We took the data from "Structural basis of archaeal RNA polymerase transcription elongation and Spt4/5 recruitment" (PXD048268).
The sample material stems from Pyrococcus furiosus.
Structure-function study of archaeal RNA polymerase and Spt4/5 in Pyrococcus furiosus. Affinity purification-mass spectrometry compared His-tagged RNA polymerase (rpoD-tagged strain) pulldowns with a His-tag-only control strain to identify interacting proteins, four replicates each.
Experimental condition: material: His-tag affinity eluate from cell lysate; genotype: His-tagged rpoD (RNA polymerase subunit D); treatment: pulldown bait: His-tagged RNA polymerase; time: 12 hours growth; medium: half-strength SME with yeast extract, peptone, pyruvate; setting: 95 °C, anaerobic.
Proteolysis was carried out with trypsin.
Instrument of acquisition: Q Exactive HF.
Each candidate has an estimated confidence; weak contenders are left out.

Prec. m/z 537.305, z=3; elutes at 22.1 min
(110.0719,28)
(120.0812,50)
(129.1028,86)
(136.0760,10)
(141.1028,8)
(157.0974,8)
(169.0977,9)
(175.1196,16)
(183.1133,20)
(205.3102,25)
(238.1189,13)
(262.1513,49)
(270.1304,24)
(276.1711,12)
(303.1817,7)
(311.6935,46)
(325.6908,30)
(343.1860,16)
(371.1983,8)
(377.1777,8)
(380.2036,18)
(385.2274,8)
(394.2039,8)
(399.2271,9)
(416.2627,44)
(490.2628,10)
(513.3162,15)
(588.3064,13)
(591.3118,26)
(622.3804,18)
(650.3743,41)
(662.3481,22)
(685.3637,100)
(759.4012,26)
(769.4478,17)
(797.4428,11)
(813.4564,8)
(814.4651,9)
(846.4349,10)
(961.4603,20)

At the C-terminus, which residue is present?
The residue is arginine (R).

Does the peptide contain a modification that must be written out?
No, nothing to report.

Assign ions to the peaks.
  685.3637 y7+
  120.0812 imm F
  416.2627 y4+
  650.3743 b6+
  325.6908 b6++
  110.0719 imm H
  622.3804 a6+
  769.4478 a7+
  175.1196 y1+
  343.1860 y7++
  513.3162 b5+
  588.3064 y6+
  276.1711 int FK
  797.4428 b7+
  399.2271 b7++
  813.4564 y8+
  303.1817 y3+

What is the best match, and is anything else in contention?
GRVLSHFKPGDLGAR
Match confidence: secure
Other possibilities: none